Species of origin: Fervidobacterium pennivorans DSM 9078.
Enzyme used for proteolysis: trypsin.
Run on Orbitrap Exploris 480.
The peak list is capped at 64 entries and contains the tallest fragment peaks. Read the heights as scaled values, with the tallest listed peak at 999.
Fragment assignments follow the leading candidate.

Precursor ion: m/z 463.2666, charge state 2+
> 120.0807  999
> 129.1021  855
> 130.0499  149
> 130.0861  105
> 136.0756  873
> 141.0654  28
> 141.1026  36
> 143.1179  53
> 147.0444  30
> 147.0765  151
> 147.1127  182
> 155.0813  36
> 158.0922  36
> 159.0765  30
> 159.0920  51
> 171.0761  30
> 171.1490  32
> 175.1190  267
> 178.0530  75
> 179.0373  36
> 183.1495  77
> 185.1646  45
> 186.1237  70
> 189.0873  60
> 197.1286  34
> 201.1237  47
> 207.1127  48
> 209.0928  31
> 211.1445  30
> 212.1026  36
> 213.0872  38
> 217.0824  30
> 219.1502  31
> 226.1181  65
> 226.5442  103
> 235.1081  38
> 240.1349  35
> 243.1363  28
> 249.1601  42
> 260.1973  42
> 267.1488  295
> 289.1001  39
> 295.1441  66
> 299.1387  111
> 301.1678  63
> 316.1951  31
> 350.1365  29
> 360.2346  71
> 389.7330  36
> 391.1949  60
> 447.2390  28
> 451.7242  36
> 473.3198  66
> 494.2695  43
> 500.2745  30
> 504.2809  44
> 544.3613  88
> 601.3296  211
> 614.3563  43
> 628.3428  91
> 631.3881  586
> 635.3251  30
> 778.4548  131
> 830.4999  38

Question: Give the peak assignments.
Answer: 175.1190: y1, 360.2346: y3, 473.3198: y4, 544.3613: y5, 631.3881: y6, 316.1951: y6 2+, 778.4548: y7, 389.7330: y7 2+, 295.1441: b2, 158.0922: y1-NH3, 614.3563: y6-NH3, 267.1488: a2, 120.0807: Imm-F

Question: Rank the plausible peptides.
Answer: FFSALGKR
P(correct): 0.99
Other candidates: -

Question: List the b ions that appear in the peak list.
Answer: b2.

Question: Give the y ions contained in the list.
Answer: y1, y3, y4, y5, y6 and y7.